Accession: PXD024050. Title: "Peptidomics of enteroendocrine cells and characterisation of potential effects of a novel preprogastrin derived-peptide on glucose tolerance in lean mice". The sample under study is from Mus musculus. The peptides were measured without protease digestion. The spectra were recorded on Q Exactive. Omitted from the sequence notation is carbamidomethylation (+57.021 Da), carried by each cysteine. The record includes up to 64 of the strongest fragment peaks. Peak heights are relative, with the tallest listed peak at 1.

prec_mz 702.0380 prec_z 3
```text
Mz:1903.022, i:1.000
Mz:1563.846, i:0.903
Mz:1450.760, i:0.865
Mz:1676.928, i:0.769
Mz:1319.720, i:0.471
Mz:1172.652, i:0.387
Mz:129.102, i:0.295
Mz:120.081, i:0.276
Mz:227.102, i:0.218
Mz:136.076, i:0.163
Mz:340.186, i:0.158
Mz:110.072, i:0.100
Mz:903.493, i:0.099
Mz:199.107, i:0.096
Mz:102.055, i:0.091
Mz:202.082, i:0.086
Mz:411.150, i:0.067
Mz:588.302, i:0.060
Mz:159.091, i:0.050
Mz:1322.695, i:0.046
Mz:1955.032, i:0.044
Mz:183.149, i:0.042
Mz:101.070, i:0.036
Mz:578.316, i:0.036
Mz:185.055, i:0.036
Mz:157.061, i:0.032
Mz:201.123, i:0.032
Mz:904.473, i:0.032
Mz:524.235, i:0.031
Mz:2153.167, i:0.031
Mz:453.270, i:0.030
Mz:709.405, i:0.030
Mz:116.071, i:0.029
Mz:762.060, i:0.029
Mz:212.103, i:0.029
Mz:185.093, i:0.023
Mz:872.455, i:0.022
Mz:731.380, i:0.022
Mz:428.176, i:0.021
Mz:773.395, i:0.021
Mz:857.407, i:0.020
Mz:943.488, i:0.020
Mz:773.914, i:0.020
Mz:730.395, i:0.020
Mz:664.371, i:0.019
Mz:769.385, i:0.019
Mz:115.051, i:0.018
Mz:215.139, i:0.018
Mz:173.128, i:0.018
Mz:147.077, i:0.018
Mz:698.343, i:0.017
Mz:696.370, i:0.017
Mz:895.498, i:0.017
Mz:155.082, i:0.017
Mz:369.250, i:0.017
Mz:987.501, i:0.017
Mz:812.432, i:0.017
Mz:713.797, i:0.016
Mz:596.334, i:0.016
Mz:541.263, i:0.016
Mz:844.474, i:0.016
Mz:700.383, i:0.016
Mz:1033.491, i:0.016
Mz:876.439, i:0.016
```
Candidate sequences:
- SNPELLMFPSVYPGLRRQ | high
Matched intensity: 83%
Bond coverage: 8 of 17
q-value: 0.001
Protein match: Cadherin-1 (Cdh1, P09803)
Residues: 137-154
Protein's organism: Mus musculus
Precursor neutral mass: 2103.092 Da
Order not fixed by the main ion series: S1-N2, P9-R17
Peak annotations:
```text
Mz:1903.022, i:1.000, annotation:y16
Mz:1563.846, i:0.903, annotation:y13
Mz:1450.760, i:0.865, annotation:y12
Mz:1676.928, i:0.769, annotation:y14
Mz:1319.720, i:0.471, annotation:y11
Mz:1172.652, i:0.387, annotation:y10
Mz:129.102, i:0.295, annotation:none
Mz:120.081, i:0.276, annotation:imm F
Mz:227.102, i:0.218, annotation:internal PE
Mz:136.076, i:0.163, annotation:imm Y
Mz:340.186, i:0.158, annotation:internal PEL
Mz:110.072, i:0.100, annotation:none
Mz:903.493, i:0.099, annotation:y15++
Mz:199.107, i:0.096, annotation:internal PE-CO
Mz:102.055, i:0.091, annotation:imm E
Mz:202.082, i:0.086, annotation:b2
Mz:411.150, i:0.067, annotation:b4-NH3
Mz:588.302, i:0.060, annotation:none
Mz:159.091, i:0.050, annotation:none
Mz:1322.695, i:0.046, annotation:none
Mz:1955.032, i:0.044, annotation:none
Mz:183.149, i:0.042, annotation:none
Mz:101.070, i:0.036, annotation:imm Q
Mz:578.316, i:0.036, annotation:y10-NH3++
Mz:185.055, i:0.036, annotation:b2-NH3
Mz:157.061, i:0.032, annotation:none
Mz:201.123, i:0.032, annotation:none
Mz:904.473, i:0.032, annotation:none
Mz:524.235, i:0.031, annotation:b5-NH3
Mz:2153.167, i:0.031, annotation:none
Mz:453.270, i:0.030, annotation:internal PELL
Mz:709.405, i:0.030, annotation:y6-NH3
Mz:116.071, i:0.029, annotation:none
Mz:762.060, i:0.029, annotation:none
Mz:212.103, i:0.029, annotation:internal NP
Mz:185.093, i:0.023, annotation:internal PS
Mz:872.455, i:0.022, annotation:none
Mz:731.380, i:0.022, annotation:internal PELLMF
Mz:428.176, i:0.021, annotation:b4
Mz:773.395, i:0.021, annotation:none
Mz:857.407, i:0.020, annotation:none
Mz:943.488, i:0.020, annotation:none
Mz:773.914, i:0.020, annotation:y13-NH3++
Mz:730.395, i:0.020, annotation:none
Mz:664.371, i:0.019, annotation:none
Mz:769.385, i:0.019, annotation:none
Mz:115.051, i:0.018, annotation:none
Mz:215.139, i:0.018, annotation:none
Mz:173.128, i:0.018, annotation:none
Mz:147.077, i:0.018, annotation:y1
Mz:698.343, i:0.017, annotation:none
Mz:696.370, i:0.017, annotation:none
Mz:895.498, i:0.017, annotation:none
Mz:155.082, i:0.017, annotation:internal PG
Mz:369.250, i:0.017, annotation:none
Mz:987.501, i:0.017, annotation:none
Mz:812.432, i:0.017, annotation:none
Mz:713.797, i:0.016, annotation:none
Mz:596.334, i:0.016, annotation:none
Mz:541.263, i:0.016, annotation:b5
Mz:844.474, i:0.016, annotation:none
Mz:700.383, i:0.016, annotation:none
Mz:1033.491, i:0.016, annotation:none
Mz:876.439, i:0.016, annotation:none
```